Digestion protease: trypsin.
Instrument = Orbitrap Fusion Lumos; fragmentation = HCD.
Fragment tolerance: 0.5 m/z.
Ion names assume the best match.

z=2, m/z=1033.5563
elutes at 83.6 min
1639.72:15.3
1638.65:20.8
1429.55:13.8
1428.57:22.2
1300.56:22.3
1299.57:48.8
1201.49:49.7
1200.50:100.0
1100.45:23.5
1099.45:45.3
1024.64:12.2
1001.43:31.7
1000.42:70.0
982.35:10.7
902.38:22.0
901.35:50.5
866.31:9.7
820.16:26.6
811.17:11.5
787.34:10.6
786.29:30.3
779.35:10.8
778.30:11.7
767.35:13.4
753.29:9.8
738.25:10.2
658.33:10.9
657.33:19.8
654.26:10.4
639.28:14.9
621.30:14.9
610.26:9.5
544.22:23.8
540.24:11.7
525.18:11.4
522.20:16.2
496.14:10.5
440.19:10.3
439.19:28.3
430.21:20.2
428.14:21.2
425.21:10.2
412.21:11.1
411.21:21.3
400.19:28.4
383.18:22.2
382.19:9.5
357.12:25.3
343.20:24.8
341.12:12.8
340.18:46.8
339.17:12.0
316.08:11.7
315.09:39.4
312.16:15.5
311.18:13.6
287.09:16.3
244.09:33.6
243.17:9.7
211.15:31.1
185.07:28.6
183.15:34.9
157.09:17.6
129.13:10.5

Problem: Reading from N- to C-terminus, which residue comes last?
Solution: Lysine, symbol K.

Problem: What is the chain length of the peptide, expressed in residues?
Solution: 20 amino acid residues.

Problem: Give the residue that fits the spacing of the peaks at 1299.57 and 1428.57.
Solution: The gap equals 129.00 and corresponds to glutamate (E), which has a residue mass of 129.04.

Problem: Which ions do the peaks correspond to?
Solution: {"a2+": 157.09, "b2+": 185.07, "b4-H2O+": 339.17, "y3+": 343.20, "b4+": 357.12, "a5+": 400.19, "b5+": 428.14, "y4+": 430.21, "b6+": 525.18, "y5+": 544.22, "a7+": 610.26, "y6-H2O+": 639.28, "y6+": 657.33, "y6+ isotope": 658.33, "b8+": 767.35, "y7+": 786.29, "y7+ isotope": 787.34, "b9+": 866.31, "y8+": 901.35, "y8+ isotope": 902.38, "y9-H2O+": 982.35, "y9+": 1000.42, "y9+ isotope": 1001.43, "p-H2O++": 1024.64, "y10+": 1099.45, "y10+ isotope": 1100.45, "y11+": 1200.50, "y11+ isotope": 1201.49, "y12+": 1299.57, "y12+ isotope": 1300.56, "y13+": 1428.57, "y13+ isotope": 1429.55, "y15+": 1638.65, "y15+ isotope": 1639.72}

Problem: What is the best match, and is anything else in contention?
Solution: LAGDAPLEVTVVDELNSPVK
Certainty: 99%

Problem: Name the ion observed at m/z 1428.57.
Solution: m/z 1428.57 corresponds to y13+, i.e. the last 13 residues (EVTVVDELNSPVK), charge 1+.

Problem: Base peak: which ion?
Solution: The annotation at m/z 1200.50 is y11+, which stands for the last 11 residues (TVVDELNSPVK), charge 1+.

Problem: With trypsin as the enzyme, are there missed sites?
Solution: Zero missed sites.